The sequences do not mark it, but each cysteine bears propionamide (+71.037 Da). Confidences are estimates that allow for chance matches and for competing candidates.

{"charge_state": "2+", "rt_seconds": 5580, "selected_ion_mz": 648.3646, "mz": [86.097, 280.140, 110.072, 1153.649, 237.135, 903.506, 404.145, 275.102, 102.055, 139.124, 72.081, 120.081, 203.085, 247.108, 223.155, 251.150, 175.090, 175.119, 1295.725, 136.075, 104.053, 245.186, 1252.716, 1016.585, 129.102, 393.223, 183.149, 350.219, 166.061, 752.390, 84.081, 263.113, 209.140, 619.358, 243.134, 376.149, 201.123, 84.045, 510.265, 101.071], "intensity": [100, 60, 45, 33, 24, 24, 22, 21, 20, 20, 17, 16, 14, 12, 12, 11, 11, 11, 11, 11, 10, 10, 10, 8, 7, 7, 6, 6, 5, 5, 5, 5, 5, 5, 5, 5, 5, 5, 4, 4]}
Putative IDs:
1) (carb)-VHIGQVIMSIR - 0.80
Ions assigned:
Imm-V	72.081
Imm-Q-NH3	84.045
Imm-L/I	86.097
Imm-Q	101.071
Imm-M	104.053
Imm-H	110.072
y1	175.119
internal SI	201.123
internal HI-CO	223.155
internal HI	251.150
b2	280.140
b3	393.223
y5	619.358
y8	903.506
y9	1016.585
y10	1153.649
prec	1295.725

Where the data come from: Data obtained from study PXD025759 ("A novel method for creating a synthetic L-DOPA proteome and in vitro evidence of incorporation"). Organism: Homo sapiens. Sample details: strain: SH-SY5Y; material: cell lysate tryptic digest (pooled, untreated cells); treatment: none (unconverted control digest); dose: none. The peptides come from proteins digested with trypsin. Instrument: Q Exactive.